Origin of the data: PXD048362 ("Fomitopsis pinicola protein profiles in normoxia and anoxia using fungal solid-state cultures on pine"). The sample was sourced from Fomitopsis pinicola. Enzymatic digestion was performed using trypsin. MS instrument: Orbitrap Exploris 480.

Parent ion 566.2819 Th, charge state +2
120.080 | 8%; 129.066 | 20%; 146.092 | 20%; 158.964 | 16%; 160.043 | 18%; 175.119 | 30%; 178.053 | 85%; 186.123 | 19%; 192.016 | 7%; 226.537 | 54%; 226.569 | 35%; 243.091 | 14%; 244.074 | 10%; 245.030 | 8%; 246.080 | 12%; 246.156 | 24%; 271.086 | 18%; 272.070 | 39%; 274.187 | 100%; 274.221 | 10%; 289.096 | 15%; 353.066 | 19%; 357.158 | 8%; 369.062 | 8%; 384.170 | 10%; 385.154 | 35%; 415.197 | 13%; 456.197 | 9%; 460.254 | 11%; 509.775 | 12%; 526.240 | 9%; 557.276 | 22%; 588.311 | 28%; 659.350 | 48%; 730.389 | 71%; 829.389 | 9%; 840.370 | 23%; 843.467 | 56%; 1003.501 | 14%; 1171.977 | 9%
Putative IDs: {"QC(+57.02)LAAQADVR": "99%"}
PTMs: carbamidomethylation on C2 | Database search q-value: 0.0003 | Observed mass: 1130.549 Da
Ions assigned:
175.12,y_1
274.19,y_2
460.25,y_4
588.31,y_5
659.35,y_6
730.39,y_7
843.47,y_8
1003.50,y_9
289.10,b_2
271.09,b_2-H2O
272.07,b_2-NH3
384.17,b_3-H2O
385.15,b_3-NH3
456.20,b_4-NH3
526.24,b_5-H2O
840.37,b_8-H2O
557.28,p-H2O^2